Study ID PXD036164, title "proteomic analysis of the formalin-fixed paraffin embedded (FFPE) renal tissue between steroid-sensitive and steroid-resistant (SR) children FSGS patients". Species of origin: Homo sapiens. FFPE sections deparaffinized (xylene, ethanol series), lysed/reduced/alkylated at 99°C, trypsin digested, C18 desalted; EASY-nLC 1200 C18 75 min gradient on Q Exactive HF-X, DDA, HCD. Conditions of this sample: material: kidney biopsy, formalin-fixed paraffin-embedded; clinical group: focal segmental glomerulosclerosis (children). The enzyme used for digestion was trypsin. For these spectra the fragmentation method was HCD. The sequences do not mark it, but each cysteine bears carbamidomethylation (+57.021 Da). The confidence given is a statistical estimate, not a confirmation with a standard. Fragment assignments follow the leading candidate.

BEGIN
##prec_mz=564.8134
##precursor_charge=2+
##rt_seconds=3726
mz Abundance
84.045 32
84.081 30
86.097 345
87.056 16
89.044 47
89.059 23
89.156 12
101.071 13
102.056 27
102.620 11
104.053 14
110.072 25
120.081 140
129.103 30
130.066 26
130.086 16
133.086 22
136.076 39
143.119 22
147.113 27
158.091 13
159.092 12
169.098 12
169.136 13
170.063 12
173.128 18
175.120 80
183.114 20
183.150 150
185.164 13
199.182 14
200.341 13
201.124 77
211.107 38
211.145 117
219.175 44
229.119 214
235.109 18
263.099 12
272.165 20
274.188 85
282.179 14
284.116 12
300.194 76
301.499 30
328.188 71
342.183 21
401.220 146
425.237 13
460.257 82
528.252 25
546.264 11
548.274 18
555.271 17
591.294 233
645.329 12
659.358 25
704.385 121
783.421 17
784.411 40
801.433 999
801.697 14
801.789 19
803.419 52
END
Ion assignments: [(175.12, "y1 +R"), (274.19, "y2 +V"), (460.26, "y4 +GE"), (591.29, "y5 +M"), (704.39, "y6 +L"), (801.43, "y7 +P"), (401.22, "y7 2+"), (229.12, "b2 +[+27.9949]-SL"), (328.19, "b3 +V"), (425.24, "b4 +P"), (158.09, "y1-NH3"), (783.42, "y7-H2O"), (784.41, "y7-NH3"), (211.11, "b2-H2O"), (201.12, "a2"), (300.19, "a3"), (183.15, "int. PL-CO"), (211.15, "int. PL"), (528.25, "int. PLMGE"), (84.05, "imm E-H2O"), (86.10, "imm L/I"), (102.06, "imm E"), (104.05, "imm M")]
Possible sequences:
1. [+27.9949]-SLVPLMGEVR 0.85
2. none of these 0.15
Mods: formylation on the N-terminus
Monoisotopic mass: 1127.6009 Da
Precursor error: +10.1 ppm
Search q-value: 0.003
Source protein: Guanidino acid hydrolase, mitochondrial (AGMAT, Q9BSE5)
Residues the ladder does not order: S1-L2, G7-E8